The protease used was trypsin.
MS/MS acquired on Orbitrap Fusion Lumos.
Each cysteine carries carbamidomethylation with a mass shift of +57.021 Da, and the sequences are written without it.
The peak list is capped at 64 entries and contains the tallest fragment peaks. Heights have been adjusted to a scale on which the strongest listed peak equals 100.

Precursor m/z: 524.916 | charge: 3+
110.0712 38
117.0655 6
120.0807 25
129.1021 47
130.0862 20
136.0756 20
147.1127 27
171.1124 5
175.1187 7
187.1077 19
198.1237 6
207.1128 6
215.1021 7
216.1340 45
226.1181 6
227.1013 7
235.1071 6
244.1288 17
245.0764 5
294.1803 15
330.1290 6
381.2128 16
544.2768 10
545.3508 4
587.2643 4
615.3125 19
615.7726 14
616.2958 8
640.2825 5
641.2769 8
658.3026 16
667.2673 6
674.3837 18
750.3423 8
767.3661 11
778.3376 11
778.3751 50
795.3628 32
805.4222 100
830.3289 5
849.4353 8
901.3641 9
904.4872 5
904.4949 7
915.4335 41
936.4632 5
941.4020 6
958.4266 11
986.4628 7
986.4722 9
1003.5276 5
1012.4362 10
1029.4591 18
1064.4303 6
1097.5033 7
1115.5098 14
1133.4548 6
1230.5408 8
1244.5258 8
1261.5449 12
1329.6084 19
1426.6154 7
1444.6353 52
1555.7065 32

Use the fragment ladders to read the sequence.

The precursor, m/z 524.916 with charge state 3+, has neutral mass 1571.726 Da.

y ions: C-terminus first, starting mass water plus a proton (19.018):
y1 147.1127: +128.0949 = K
y2 294.1803: +147.0676 = F
y3 381.2128: +87.0325 = S
y4 544.2768: +163.0640 = Y
y5 615.3125: +71.0357 = A
y6 778.3751: +163.0626 = Y
y7 915.4335: +137.0584 = H
y8 986.4722: +71.0387 = A
y9 1115.5098: +129.0376 = E
y10 1230.5408: +115.0310 = D
y11 1329.6084: +99.0676 = V
y12 1444.6353: +115.0269 = D
End of the y ladder to MH+: 128.10 = K

Reading from the N-terminal end, the b series starts at a proton (1.007):
b2 244.1288: +243.1215 = tentatively D + K, or R + S, order unknown
b ion 587.2643: +343.1355 = an open gap
b ion 658.3026: +71.0383 = A
b ion 795.3628: +137.0602 = H
b ion 958.4266: +163.0638 = Y
b ion 1029.4591: +71.0325 = A
b ion 1426.6154: +397.1563 = an open gap
MH+ - H2O - last b ion: 128.11 = K

KDVDEAHYAYSFK matches; calculated mass 1571.726 Da.

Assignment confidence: 99%
Assignments:
147.1127: y(1)+
294.1803: y(2)+
381.2128: y(3)+
544.2768: y(4)+
615.3125: y(5)+
778.3751: y(6)+
915.4335: y(7)+
986.4722: y(8)+
1115.5098: y(9)+
1230.5408: y(10)+
615.7726: y(10)++
1329.6084: y(11)+
1444.6353: y(12)+
244.1288: b(2)+
587.2643: b(5)+
658.3026: b(6)+
795.3628: b(7)+
958.4266: b(8)+
1029.4591: b(9)+
640.2825: b(11)++
1426.6154: b(12)+
129.1021: y(1)-H2O+
130.0862: y(1)-NH3+
1097.5033: y(9)-H2O+
226.1181: b(2)-H2O+
227.1013: b(2)-NH3+
641.2769: b(6)-NH3+
778.3376: b(7)-NH3+
941.4020: b(8)-NH3+
1012.4362: b(9)-NH3+
1261.5449: b(11)-H2O+
216.1340: a(2)+
767.3661: a(7)+
187.1077: int DV-CO
207.1128: int YA-CO
215.1021: int DV
235.1071: int YA
245.0764: int DE
330.1290: int DVD
110.0712: immonium H
120.0807: immonium F
136.0756: immonium Y